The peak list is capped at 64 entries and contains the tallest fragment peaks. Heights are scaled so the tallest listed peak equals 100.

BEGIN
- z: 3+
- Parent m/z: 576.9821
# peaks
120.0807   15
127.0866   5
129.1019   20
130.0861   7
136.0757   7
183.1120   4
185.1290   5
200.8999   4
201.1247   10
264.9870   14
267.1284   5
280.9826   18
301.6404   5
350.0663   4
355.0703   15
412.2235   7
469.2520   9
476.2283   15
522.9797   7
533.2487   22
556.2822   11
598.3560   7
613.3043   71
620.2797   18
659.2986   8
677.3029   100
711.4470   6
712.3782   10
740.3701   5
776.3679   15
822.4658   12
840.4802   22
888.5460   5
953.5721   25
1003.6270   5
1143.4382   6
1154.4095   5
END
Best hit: ELKVELAGLVGSGPM(ox)GR (probable)
Elemental formula: C74H129N21O24S
Calculated monoisotopic mass: 1727.9240 Da
Precursor error: +0.3 ppm
Share of listed intensity explained: 63%
Neutral mass: 1727.924 Da
Peaks accounted for: 185.1290 (internal LA), 267.1284 (y5++), 301.6404 (y6-H2O++), 469.2520 (y5-CH4SO), 476.2283 (y4), 533.2487 (y5), 556.2822 (y6-CH4SO), 613.3043 (y7-CH4SO), 620.2797 (y6), 677.3029 (y7), 776.3679 (y8), 822.4658 (b8-H2O), 840.4802 (b8), 953.5721 (b9)

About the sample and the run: The biological source of the sample is Arabidopsis thaliana. The digestion used trypsin. Data acquired on Q Exactive. Multiply charged fragments may be listed at their singly charged m/z, since the data were charge-deconvoluted.